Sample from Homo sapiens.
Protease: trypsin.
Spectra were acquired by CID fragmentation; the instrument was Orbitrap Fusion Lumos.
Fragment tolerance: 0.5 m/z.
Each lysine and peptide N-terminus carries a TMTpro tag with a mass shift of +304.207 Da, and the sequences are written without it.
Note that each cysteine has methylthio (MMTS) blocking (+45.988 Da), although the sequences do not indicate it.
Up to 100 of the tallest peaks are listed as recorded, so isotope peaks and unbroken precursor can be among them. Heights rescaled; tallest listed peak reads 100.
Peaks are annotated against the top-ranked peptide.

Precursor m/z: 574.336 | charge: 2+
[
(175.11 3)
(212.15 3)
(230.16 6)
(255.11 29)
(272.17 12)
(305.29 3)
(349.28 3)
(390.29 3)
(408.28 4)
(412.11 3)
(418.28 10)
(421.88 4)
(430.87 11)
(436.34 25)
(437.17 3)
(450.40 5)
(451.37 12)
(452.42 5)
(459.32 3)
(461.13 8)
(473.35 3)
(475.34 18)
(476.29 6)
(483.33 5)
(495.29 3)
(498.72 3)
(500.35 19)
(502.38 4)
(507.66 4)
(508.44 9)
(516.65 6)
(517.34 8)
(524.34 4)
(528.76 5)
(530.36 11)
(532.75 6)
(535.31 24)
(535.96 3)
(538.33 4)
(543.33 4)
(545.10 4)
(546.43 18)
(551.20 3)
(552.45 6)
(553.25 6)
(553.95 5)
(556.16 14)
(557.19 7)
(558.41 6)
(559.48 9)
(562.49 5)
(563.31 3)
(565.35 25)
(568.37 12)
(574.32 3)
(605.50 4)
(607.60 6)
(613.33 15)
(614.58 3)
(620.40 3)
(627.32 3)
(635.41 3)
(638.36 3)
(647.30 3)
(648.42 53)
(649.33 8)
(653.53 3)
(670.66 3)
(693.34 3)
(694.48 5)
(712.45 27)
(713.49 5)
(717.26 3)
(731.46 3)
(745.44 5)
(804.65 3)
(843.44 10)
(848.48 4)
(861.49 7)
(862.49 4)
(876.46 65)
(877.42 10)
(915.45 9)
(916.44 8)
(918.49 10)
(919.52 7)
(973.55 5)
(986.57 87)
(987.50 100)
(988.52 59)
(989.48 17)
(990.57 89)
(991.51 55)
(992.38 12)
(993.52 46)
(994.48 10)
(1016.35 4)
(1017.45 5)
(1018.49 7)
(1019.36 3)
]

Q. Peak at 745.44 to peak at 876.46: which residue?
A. Gap of 131.02 observed, consistent with residue mass 131.04 for methionine (M).

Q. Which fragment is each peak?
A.
175.11 y1
255.11 y2-17
272.17 y2
408.28 a1
436.34 b1
437.17 b1 M+1
500.35 y4
517.34 b2-18
535.31 b2
565.35 p-18^2+
613.33 y5
620.40 a3
648.42 b3
649.33 b3 M+1
712.45 y6
713.49 y6 M+1
745.44 b4
876.46 b5
877.42 b5 M+1
973.55 b6

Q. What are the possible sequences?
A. MVLPMPR, 98%

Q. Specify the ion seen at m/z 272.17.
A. The m/z 272.17 peak is y2, meaning the last 2 residues (PR), charge 1+.

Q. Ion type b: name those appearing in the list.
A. b1, b2, b3, b4, b5 and b6.

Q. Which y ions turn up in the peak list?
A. y1, y2, y4, y5 and y6.